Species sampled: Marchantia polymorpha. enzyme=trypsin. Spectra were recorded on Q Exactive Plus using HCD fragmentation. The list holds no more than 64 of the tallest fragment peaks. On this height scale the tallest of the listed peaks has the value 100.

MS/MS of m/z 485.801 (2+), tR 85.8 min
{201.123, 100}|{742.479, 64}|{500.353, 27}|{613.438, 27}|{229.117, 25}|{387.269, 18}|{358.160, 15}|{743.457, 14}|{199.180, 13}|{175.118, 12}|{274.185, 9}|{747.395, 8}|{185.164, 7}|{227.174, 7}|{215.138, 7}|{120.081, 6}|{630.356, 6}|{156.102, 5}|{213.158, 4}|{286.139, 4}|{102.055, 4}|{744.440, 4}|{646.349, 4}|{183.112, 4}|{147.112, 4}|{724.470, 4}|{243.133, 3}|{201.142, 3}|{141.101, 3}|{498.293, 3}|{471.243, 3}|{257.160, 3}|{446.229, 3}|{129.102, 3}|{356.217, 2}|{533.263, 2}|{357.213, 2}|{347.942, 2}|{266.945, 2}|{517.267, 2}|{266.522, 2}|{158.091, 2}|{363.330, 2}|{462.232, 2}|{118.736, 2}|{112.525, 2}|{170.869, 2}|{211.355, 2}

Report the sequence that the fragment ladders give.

Precursor (2+) at m/z 485.801: neutral mass 969.587 Da.

y ladder as read from the C-terminus, with water plus a proton (19.018) as the base:
y1 175.118: +156.100 = R
y2 274.185: +99.067 = V
y3 387.269: +113.084 = L/I
y4 500.353: +113.084 = L/I
y5 613.438: +113.085 = L/I
y6 742.479: +129.041 = E
Delta mass, final y ion to intact peptide (MH+): 228.12 = a mass that would fit D + L/I, or E + V

With a proton (1.007) as the starting point, the b ladder from the N-terminus reads:
b2 229.117: +228.110 = a mass that would fit D + L/I, or E + V, or M + P
b3 358.160: +129.043 = E
b4 471.243: +113.083 = L/I

Reading, N- to C-terminus: {228.110}ELLLVR (unresolved stretches are given as masses). L = Leu or Ile.

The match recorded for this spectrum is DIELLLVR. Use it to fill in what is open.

228.110: DI, 228.111 by calculation
Total: 969.586 Da calculated, 969.587 Da from the precursor.

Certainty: near certain
Peak annotations: imm. E at 102.06; y1-NH3 at 158.09; y1 at 175.12; internal LV-CO at 185.16; internal LL-CO at 199.18; a2 at 201.12; internal LV at 213.16; internal IE-CO at 215.14; internal LL at 227.17; b2 at 229.12; internal IE at 243.13; y2-NH3 at 257.16; y2 at 274.19; internal IEL at 356.22; b3 at 358.16; y3 at 387.27; b4 at 471.24; y4 at 500.35; y5 at 613.44; y6-H2O at 724.47; y6 at 742.48